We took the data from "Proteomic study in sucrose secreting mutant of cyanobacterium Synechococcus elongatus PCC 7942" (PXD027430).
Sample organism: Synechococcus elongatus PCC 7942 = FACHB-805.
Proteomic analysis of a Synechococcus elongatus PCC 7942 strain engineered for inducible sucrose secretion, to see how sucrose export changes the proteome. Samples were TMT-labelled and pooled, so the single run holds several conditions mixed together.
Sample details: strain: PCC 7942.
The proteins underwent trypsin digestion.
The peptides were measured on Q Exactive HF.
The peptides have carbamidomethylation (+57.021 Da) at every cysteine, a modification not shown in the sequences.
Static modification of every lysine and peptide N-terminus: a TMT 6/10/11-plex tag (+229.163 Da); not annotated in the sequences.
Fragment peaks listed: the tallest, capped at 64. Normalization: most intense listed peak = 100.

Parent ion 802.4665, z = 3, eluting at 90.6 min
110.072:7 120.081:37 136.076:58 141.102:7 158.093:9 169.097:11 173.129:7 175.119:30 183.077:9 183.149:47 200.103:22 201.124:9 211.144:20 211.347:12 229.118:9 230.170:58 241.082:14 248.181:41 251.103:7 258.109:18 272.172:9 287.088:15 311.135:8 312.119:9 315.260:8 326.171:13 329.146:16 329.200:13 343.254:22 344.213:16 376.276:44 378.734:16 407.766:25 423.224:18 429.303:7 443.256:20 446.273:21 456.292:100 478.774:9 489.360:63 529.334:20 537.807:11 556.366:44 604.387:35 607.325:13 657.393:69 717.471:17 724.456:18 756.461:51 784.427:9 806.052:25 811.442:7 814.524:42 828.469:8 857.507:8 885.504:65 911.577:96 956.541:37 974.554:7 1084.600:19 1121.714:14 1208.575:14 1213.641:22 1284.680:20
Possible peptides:
1) LWQVEAQEAPIPPLDLK | 99%
Mods: only the fixed ones | Calculated monoisotopic mass: 2404.3772 Da | Precursor error: +0.2 ppm | Explained intensity: 66% | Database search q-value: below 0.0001 | Neutral mass: 2404.378 Da
Peak assignments: 141.102 int(AP-CO), 169.097 int(AP), 183.149 int(PI-CO), 200.103 int(AQ), 201.124 int(VE-CO), 211.144 int(PI), 229.118 int(VE), 230.170 cleaved tag, 258.109 int(QE), 311.135 int(EAQ-H2O), 315.260 a(1), 326.171 int(PLD), 329.146 int(EAQ), 343.254 b(1), 376.276 y(1), 407.766 y(5)++, 423.224 int(PPLD), 456.292 y(6)++, 489.360 y(2), 529.334 b(2), 604.387 y(3), 657.393 b(3), 717.471 y(4), 756.461 b(4), 814.524 y(5), 857.507 a(5), 885.504 b(5), 911.577 y(6), 956.541 b(6), 1084.600 b(7), 1121.714 y(8), 1213.641 b(8), 1284.680 b(9)
Looks chimeric with: NIVPAYSLEDFVASLERPR (3+, m/z 802.44): 175.119 y(1), 272.172 y(2), 556.366 b(3), 724.456 b(5), 828.469 y(7), 974.554 b(7)